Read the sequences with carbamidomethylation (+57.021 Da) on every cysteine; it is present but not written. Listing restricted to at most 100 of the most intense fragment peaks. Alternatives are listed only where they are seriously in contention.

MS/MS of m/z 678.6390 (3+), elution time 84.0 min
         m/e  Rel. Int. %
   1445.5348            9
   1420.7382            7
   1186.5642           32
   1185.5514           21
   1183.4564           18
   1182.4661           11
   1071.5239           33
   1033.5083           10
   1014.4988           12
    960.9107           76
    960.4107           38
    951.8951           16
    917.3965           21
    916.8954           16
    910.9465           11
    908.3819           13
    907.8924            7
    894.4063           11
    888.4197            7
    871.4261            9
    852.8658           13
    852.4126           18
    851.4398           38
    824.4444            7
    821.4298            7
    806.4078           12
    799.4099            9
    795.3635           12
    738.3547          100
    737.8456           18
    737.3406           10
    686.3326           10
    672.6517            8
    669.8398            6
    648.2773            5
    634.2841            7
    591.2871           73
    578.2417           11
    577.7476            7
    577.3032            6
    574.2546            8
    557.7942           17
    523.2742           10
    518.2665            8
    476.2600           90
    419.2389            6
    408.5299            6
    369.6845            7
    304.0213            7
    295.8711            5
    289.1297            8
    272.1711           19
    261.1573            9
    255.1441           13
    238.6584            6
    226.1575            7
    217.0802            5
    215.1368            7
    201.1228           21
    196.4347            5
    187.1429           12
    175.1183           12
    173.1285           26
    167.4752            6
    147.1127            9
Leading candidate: ISEDDCKN[Deamidated]GYLFDGFPR
Match probability: 98%
Mods: deamidation on N8; Theoretical neutral mass: 2032.8837 Da; Intensity explained: 64%; Bond coverage: 15 of 16; From protein: Adenylate kinase (adk, A0A9E4U0F0); Protein positions: 72-88; Precursor neutral mass: 2032.895 Da; Stretches of unproven order: C6-K7
Peak identities:
a2	173.1285
y1	175.1183
b2	201.1228
int(SE)	217.0802
y2-NH3	255.1441
int(LF)	261.1573
y2	272.1711
int(CK)	289.1297
y6^2	369.6845
y3	419.2389
y4	476.2600
y5-NH3	574.2546
y5	591.2871
y12^2	737.8456
y6	738.3547
y13^2	795.3635
y7	851.4398
y14^2	852.8658
y15-H2O^2	908.3819
y15^2	917.3965
y16-H2O^2	951.8951
y16^2	960.9107
y8	1014.4988
y9	1071.5239
b10	1183.4564
y10	1186.5642

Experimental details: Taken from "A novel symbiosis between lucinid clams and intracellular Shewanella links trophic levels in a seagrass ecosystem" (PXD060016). Experimental condition: organism: Loripes orbiculatus with symbionts (Candidatus Thiodiazotropha taylori, Shewanella sp.); material: gill tissue; setting: intertidal seagrass sediment. Protein digestion was performed with trypsin. Acquisition details: instrument Q Exactive HF, fragmentation HCD.